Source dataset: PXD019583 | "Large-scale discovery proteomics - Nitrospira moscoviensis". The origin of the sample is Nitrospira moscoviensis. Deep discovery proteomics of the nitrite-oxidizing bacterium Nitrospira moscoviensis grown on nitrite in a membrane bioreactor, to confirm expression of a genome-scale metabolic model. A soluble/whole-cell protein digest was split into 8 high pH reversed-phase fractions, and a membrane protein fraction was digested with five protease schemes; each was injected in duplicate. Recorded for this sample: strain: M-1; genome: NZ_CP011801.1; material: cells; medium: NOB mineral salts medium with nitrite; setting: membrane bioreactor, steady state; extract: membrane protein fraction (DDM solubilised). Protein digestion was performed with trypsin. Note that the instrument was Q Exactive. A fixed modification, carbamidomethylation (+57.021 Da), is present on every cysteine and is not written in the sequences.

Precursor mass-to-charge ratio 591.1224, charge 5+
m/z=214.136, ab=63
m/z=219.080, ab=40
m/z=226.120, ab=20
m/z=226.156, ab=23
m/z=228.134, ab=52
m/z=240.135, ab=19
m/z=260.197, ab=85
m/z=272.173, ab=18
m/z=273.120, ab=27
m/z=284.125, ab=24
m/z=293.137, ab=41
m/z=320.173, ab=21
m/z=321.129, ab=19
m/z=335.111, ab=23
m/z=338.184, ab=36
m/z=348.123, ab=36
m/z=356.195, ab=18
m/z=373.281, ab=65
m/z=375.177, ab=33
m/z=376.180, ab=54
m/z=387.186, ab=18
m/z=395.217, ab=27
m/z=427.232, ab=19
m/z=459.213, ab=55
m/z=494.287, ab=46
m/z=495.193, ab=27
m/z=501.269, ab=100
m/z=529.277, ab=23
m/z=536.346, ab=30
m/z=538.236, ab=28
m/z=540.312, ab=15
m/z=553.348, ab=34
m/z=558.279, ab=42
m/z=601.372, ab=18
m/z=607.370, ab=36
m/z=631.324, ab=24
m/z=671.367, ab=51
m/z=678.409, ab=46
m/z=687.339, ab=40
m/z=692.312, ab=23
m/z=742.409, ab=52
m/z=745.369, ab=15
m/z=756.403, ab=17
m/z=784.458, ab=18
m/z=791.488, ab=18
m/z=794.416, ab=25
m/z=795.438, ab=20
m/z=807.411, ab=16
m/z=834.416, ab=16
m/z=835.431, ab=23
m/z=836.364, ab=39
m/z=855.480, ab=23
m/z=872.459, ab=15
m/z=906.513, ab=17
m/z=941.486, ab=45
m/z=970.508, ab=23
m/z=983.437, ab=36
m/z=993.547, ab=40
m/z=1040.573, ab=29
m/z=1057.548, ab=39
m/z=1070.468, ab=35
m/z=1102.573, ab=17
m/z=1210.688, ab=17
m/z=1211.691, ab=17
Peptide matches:
1. INQALKDTVGIGIAETGNVSDIAIVHM(+15.99)R (prob. 0.90)
Mods: oxidation on M27
Molecular formula: C126H215N37O42S
Theoretical neutral mass: 2950.5546 Da
Error: +7.1 ppm
Intensity explained: 39%
Species: Nitrospira moscoviensis
Stretches of unproven order: I1-N2, K6-G10, I11-G12, I13-V19, H26-R28
Annotated peaks:
m/z=214.136, ab=63, ion=?
m/z=219.080, ab=40, ion=?
m/z=226.120, ab=20, ion=?
m/z=226.156, ab=23, ion=?
m/z=228.134, ab=52, ion=b(2)
m/z=240.135, ab=19, ion=?
m/z=260.197, ab=85, ion=?
m/z=272.173, ab=18, ion=?
m/z=273.120, ab=27, ion=int(TGN)
m/z=284.125, ab=24, ion=?
m/z=293.137, ab=41, ion=?
m/z=320.173, ab=21, ion=?
m/z=321.129, ab=19, ion=?
m/z=335.111, ab=23, ion=?
m/z=338.184, ab=36, ion=b(3)-H2O
m/z=348.123, ab=36, ion=?
m/z=356.195, ab=18, ion=b(3)
m/z=373.281, ab=65, ion=?
m/z=375.177, ab=33, ion=?
m/z=376.180, ab=54, ion=?
m/z=387.186, ab=18, ion=int(SDIA)
m/z=395.217, ab=27, ion=y(3)-CH4SO
m/z=427.232, ab=19, ion=b(4)
m/z=459.213, ab=55, ion=y(3)
m/z=494.287, ab=46, ion=y(4)-CH4SO
m/z=495.193, ab=27, ion=?
m/z=501.269, ab=100, ion=?
m/z=529.277, ab=23, ion=y(9)++
m/z=536.346, ab=30, ion=?
m/z=538.236, ab=28, ion=?
m/z=540.312, ab=15, ion=b(5)
m/z=553.348, ab=34, ion=?
m/z=558.279, ab=42, ion=y(4)
m/z=601.372, ab=18, ion=?
m/z=607.370, ab=36, ion=y(5)-CH4SO
m/z=631.324, ab=24, ion=?
m/z=671.367, ab=51, ion=y(5)
m/z=678.409, ab=46, ion=y(6)-CH4SO
m/z=687.339, ab=40, ion=?
m/z=692.312, ab=23, ion=?
m/z=742.409, ab=52, ion=y(6)
m/z=745.369, ab=15, ion=?
m/z=756.403, ab=17, ion=?
m/z=784.458, ab=18, ion=?
m/z=791.488, ab=18, ion=y(7)-CH4SO
m/z=794.416, ab=25, ion=?
m/z=795.438, ab=20, ion=?
m/z=807.411, ab=16, ion=?
m/z=834.416, ab=16, ion=?
m/z=835.431, ab=23, ion=?
m/z=836.364, ab=39, ion=?
m/z=855.480, ab=23, ion=y(7)
m/z=872.459, ab=15, ion=?
m/z=906.513, ab=17, ion=y(8)-CH4SO
m/z=941.486, ab=45, ion=?
m/z=970.508, ab=23, ion=y(8)
m/z=983.437, ab=36, ion=?
m/z=993.547, ab=40, ion=y(9)-CH4SO
m/z=1040.573, ab=29, ion=b(10)
m/z=1057.548, ab=39, ion=y(9)
m/z=1070.468, ab=35, ion=?
m/z=1102.573, ab=17, ion=?
m/z=1210.688, ab=17, ion=b(12)
m/z=1211.691, ab=17, ion=b(12) M+1